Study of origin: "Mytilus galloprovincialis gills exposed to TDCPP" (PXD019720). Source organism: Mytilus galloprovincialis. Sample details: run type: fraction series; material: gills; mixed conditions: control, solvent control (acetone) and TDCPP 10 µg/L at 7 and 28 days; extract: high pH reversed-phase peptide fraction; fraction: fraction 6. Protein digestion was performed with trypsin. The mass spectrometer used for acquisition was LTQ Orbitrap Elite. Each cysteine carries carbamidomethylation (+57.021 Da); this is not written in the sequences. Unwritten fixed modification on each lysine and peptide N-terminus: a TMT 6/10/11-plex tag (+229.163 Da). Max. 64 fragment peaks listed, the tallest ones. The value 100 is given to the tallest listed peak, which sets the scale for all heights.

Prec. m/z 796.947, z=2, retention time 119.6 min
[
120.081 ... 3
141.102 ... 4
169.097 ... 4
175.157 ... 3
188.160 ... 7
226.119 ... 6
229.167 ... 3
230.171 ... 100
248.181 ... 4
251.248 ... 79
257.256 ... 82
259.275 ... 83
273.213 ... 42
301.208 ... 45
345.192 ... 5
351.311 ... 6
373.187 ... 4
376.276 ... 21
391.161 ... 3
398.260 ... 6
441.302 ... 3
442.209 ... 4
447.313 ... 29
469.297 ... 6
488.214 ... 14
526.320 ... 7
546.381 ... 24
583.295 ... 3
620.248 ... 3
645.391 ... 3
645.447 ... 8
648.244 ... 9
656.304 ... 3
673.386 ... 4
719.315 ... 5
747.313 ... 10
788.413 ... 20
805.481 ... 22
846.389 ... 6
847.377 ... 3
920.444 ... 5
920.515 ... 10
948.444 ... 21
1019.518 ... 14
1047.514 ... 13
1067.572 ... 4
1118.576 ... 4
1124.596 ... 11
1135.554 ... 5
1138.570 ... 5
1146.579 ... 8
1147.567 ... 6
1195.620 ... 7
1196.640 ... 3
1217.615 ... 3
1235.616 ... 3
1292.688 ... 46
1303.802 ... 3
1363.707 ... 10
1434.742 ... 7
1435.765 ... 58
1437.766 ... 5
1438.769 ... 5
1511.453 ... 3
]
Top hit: APAGFDCVVAK (very strong, 99%)
Modified residues: only the fixed ones
Formula: C66[13C]8H119N15[15N]2O19S
Theoretical neutral mass: 1591.8798 Da
Backbone bonds with an ion: 10 of 10
Observed mass: 1591.879 Da
Stretches of unproven order: none
Ions assigned: 120.081 imm. F, 226.119 internal PAG, 230.171 intact tag, 273.213 a1, 301.208 b1, 373.187 internal PAGF, 376.276 y1, 391.161 internal AGFD, 398.260 b2, 441.302 a3, 447.313 y2, 469.297 b3, 488.214 internal PAGFD, 526.320 b4, 546.381 y3, 645.391 a5, 645.447 y4, 648.244 internal PAGFDC, 673.386 b5, 788.413 b6, 805.481 y5, 920.444 a7, 920.515 y6, 948.444 b7, 1019.518 a8, 1047.514 b8, 1067.572 y7, 1124.596 y8, 1146.579 b9, 1217.615 b10, 1292.688 y10